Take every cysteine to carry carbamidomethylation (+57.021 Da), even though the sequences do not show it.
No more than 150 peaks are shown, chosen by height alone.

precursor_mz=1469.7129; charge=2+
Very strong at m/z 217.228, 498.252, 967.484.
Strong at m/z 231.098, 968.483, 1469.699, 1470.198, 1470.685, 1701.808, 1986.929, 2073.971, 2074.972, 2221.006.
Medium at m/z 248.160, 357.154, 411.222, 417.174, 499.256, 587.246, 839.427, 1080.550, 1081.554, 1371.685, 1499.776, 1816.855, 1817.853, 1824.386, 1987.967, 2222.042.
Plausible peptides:
1. TEWTSIFSGLDSDKYQIGANNISYTK | 90%
Modifications: none
Theoretical neutral mass: 2937.4032 Da
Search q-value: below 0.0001
Measured neutral mass: 2937.411 Da
Order not fixed by the main ion series: T1-E2, T4-F7, G9-L10, S12-D13, Y15-Q16, G18-A19, N20-I22, T25-K26
Fragment matches: 231.098 (b2), 248.160 (y2), 411.222 (y3), 417.174 (b3), 498.252 (y4), 499.256 (y4 iso1), 587.246 (b5-H2O), 839.427 (y7), 967.484 (y9), 968.483 (y9 iso1), 1080.550 (y10), 1081.554 (y10 iso1), 1371.685 (y12), 1469.699 (precursor(2+)), 1470.198 (precursor(2+) iso1), 1499.776 (y13), 1701.808 (y15), 1816.855 (y16), 1817.853 (y16 iso1), 1986.929 (y18), 2073.971 (y19), 2074.972 (y19 iso1)

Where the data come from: Sample origin: Streptococcus mutans serotype C. Proteins were proteolysed with trypsin. MS/MS acquired on Q Exactive HF.